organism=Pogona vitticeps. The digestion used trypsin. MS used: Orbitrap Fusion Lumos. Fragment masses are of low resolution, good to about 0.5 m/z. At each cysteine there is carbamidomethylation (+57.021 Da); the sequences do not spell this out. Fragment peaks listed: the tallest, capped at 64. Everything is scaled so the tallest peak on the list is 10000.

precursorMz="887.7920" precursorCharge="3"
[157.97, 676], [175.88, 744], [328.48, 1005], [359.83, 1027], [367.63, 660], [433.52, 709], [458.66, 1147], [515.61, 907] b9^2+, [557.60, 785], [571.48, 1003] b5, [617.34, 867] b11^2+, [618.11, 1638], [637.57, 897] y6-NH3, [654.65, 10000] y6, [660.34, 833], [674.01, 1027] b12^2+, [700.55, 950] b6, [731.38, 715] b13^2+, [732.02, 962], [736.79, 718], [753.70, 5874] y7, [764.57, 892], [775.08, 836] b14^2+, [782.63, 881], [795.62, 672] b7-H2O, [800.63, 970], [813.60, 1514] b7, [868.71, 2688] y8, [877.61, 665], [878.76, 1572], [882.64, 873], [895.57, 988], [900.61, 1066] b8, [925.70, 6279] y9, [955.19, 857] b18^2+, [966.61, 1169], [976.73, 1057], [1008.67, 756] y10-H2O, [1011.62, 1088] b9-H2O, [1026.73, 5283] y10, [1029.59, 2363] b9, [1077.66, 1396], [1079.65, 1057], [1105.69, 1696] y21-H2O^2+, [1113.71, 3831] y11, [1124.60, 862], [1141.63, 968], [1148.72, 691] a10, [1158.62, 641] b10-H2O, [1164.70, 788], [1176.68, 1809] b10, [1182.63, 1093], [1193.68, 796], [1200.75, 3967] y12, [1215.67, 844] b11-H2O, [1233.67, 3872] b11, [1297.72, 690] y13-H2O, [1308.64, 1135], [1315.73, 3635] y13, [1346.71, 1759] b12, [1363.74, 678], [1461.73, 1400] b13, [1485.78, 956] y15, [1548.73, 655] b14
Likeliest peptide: KTFGHELSEFGLDSSTGDVPVVAIR
Conf.: high, 99%
Lower-ranked matches: none
Precursor mass error: +3.6 ppm; Protein match: Protein disulfide-isomerase (PDIA3, A0A6J0TDZ9); Location: 448-472; Taxon: Pogona vitticeps; Stretches of unproven order: K1-H5, P20-R25